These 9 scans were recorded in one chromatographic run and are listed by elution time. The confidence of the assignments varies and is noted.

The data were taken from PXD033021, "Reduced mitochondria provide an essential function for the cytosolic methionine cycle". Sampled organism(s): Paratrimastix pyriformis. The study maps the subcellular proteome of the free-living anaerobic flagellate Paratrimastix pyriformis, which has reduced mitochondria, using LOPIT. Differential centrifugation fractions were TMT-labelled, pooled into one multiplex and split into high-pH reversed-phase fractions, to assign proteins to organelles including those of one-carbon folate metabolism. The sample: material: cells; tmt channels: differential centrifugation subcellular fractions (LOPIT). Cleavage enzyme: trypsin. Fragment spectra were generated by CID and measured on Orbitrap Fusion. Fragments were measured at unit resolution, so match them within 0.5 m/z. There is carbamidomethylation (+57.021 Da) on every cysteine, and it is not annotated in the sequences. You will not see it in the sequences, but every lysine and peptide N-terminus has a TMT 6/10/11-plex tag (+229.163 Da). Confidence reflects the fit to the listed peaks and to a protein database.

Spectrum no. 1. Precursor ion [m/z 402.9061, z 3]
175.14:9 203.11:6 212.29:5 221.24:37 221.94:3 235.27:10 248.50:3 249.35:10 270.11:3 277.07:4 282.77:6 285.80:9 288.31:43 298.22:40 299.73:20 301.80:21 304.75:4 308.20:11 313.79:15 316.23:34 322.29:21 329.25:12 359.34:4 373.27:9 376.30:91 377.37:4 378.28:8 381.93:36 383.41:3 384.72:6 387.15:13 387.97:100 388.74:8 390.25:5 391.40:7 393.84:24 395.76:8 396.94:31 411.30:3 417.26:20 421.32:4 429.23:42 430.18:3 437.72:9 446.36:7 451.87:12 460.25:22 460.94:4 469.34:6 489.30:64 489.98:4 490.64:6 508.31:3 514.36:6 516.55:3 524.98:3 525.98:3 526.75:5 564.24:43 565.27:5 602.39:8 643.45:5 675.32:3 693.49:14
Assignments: none
First choice: no reliable match

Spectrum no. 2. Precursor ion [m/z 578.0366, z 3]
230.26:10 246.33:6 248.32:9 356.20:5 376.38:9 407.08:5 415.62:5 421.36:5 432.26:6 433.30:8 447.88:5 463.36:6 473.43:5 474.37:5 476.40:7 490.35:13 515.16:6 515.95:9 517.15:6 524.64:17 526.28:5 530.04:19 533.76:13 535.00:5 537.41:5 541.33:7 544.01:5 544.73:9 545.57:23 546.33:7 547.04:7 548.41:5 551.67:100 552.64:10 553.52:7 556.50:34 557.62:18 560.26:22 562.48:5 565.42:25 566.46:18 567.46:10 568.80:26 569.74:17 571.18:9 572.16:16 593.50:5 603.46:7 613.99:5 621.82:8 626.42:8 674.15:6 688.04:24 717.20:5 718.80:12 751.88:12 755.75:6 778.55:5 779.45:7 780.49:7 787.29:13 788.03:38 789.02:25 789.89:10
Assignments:
376.38,y1 +K
490.35,y2 +N
603.46,y3 +I
530.04,b5^2
565.42,b6^2 +A
621.82,b7^2 +I
556.50,b6-H2O^2
572.16,p-H2O^3
First choice: LKETQAINK
Reliability: 75%
Alternatives: something unlisted, probability 25%

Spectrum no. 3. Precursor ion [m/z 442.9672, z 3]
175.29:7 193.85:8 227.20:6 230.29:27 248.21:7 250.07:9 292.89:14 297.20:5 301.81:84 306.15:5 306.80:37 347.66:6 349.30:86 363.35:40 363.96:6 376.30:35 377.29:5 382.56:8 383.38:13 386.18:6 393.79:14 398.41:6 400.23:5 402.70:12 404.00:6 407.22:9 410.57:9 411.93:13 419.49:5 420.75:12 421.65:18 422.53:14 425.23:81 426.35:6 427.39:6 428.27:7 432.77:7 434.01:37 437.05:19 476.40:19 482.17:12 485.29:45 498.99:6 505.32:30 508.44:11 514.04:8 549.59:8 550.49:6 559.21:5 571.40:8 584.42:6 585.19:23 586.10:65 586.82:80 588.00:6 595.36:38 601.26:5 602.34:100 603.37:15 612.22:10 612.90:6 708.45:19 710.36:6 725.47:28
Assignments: none
First choice: no confident match

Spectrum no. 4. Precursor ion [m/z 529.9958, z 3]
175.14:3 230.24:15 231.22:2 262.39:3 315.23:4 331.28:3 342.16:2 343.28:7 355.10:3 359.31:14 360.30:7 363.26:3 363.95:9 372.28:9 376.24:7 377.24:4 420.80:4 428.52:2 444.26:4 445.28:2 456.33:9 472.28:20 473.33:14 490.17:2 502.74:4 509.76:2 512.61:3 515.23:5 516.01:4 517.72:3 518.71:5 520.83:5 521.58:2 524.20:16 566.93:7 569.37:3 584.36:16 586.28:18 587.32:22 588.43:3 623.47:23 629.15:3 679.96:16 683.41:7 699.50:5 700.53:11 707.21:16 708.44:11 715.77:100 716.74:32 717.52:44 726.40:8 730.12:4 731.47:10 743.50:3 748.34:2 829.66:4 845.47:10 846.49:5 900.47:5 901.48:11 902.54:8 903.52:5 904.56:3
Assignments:
175.14,y1 +R
743.50,y4 +PNK
372.28,y4^2
502.74,y6^2 +FN
566.93,y7^2 +Q
623.47,y8^2 +L
343.28,b1 +L
456.33,b2 +L
584.36,b3 +Q
731.47,b4 +F
845.47,b5 +N
472.28,b6^2 +P
726.40,y4-NH3
315.23,a1
524.20,p-H2O^3
846.49,b5 iso1
First choice: LLQFNPNKR
Reliability: 85%
Alternatives: something unlisted, probability 15%
Monoisotopic mass: 1586.9662 Da; Bonds covered: 7 of 8; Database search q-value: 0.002; Order not fixed by the main ion series: N7-K8

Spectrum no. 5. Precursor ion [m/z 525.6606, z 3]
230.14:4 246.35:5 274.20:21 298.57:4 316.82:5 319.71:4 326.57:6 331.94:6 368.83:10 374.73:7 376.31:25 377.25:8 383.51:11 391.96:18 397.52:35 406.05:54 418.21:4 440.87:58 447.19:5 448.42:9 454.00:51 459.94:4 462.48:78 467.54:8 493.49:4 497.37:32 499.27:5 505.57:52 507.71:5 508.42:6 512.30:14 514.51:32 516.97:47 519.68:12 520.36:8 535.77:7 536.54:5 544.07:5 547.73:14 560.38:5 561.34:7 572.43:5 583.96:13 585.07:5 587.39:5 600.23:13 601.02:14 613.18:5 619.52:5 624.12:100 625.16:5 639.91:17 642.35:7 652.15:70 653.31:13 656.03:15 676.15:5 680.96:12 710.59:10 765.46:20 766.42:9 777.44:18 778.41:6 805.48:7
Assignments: none
First choice: no reliable match

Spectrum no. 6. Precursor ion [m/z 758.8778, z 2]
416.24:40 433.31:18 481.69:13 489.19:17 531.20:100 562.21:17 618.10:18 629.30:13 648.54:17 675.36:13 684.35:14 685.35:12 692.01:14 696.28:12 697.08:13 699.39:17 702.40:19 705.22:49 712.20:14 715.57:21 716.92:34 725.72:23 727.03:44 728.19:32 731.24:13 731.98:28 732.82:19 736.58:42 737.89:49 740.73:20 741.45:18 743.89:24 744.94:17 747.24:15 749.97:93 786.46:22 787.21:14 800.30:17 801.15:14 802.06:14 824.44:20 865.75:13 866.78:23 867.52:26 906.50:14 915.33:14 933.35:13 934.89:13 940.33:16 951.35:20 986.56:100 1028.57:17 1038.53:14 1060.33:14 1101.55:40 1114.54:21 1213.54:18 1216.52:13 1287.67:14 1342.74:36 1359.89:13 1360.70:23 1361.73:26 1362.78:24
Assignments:
800.30,y6
986.56,y8 +SV
1101.55,y9 +D
1216.52,y10 +D
416.24,b2 +AD
531.20,b3 +D
618.10,b4 +S
951.35,b7 +VFS
1114.54,b8 +Y
1213.54,b9 +V
1342.74,b10 +E
699.39,b5-H2O
749.97,p-H2O^2
First choice: ADDSVFSYVER
Reliability: 98%
Monoisotopic mass: 1515.7408 Da; Bonds covered: 9 of 10; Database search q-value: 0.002; Order not fixed by the main ion series: F6-S7

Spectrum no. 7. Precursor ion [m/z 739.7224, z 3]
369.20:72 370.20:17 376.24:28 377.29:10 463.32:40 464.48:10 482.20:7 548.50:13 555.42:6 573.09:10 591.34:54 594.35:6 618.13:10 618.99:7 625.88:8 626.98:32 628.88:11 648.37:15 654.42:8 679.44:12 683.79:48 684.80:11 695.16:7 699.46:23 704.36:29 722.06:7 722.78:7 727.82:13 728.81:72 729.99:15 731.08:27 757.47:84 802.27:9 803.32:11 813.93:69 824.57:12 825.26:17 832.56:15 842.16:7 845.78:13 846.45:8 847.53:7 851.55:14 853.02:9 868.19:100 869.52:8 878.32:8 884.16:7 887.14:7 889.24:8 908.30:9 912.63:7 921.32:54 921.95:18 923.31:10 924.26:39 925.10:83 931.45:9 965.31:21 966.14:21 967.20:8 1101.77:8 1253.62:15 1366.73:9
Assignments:
376.24,y1 +K
463.32,y2 +S
591.34,y3 +Q
704.36,y4 +I
851.55,y5 +F
846.45,b5
1253.62,b8 +YED
626.98,b8^2
1366.73,b9 +L
683.79,b9^2
757.47,b10^2 +F
813.93,b11^2 +I
921.32,b13^2 +QS
912.63,b13-H2O^2
464.48,y2 iso1
First choice: MLEDQYEDLFIQSK
Reliability: 90%
Monoisotopic mass: 2216.1441 Da; Bonds covered: 7 of 13; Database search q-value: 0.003; Order not fixed by the main ion series: M1-Q5, Y6-D8

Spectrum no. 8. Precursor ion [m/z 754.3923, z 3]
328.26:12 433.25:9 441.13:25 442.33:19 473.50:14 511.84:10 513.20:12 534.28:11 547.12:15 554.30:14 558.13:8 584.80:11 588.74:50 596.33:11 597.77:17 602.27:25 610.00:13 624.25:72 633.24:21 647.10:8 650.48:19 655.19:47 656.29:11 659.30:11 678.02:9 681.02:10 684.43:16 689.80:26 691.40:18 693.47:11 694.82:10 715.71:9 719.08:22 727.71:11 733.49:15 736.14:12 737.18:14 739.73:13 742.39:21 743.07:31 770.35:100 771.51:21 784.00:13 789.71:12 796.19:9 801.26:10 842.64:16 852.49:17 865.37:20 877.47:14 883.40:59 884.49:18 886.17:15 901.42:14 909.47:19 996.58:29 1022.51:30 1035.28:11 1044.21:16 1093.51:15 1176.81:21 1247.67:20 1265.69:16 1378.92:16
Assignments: none
First choice: unassigned

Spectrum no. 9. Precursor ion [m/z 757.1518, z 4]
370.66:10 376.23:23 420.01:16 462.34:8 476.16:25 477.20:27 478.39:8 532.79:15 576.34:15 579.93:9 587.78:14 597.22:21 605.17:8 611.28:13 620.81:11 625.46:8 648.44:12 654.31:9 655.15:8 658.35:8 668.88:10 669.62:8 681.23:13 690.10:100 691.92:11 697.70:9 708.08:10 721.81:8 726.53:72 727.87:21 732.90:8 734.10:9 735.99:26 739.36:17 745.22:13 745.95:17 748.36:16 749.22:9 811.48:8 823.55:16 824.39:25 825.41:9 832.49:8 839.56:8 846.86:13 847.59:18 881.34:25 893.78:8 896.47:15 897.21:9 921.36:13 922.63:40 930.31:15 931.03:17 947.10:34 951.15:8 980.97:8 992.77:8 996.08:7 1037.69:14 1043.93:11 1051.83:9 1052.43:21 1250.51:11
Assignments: none
First choice: no reliable match